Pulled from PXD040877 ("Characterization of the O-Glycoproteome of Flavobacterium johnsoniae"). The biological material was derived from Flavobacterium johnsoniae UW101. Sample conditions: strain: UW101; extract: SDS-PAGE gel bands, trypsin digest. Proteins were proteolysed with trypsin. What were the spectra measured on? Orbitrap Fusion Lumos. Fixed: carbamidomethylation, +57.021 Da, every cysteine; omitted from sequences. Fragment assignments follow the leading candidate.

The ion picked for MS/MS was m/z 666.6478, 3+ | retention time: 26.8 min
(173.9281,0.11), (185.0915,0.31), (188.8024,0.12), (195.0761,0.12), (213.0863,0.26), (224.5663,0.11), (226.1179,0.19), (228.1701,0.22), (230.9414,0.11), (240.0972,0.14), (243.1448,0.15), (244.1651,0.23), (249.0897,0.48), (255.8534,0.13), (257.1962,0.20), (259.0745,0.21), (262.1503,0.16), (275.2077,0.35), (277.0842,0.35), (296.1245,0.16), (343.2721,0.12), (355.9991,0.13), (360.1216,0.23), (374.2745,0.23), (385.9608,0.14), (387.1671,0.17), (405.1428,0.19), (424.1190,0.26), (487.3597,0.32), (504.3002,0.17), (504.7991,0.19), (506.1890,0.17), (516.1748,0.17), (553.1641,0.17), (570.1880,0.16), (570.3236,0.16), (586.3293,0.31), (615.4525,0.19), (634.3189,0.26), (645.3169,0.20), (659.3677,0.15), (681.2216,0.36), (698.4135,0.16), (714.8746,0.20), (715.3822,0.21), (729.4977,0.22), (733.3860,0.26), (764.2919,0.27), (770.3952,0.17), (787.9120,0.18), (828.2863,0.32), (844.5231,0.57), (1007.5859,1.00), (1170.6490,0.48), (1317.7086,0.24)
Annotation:
275.2077: y2
374.2745: y3
487.3597: y4
615.4525: y5
729.4977: y6
844.5231: y7
1007.5859: y8
504.3002: y8²⁺
1170.6490: y9
1317.7086: y10
659.3677: y10²⁺
787.9120: y12²⁺
277.0842: b2
424.1190: b3
553.1641: b4
681.2216: b5
828.2863: b6
257.1962: y2-H2O
714.8746: y11-NH3²⁺
213.0863: b2-CH4SO
259.0745: b2-H2O
360.1216: b3-CH4SO
764.2919: b6-CH4SO
249.0897: a2
645.3169: precursor-CH4SO³⁺
228.1701: int VK
243.1448: int NK
405.1428: int M(ox)EQ
504.7991: y8²⁺ isotope
715.3822: y11-NH3²⁺ isotope
Best hit: M(ox)EM(ox)EQFYYDNKIVKK (confidence 0.99)
Modifications: oxidation on M1 and oxidation on M3; Chemical formula: C89H136N20O28S2; Theoretical neutral mass: 1996.9274 Da; Precursor mass error: -2.9 ppm; From protein: cytochrome-c oxidase (Fjoh_2537, A5FGW0); Location: 1-15; Species: Flavobacterium johnsoniae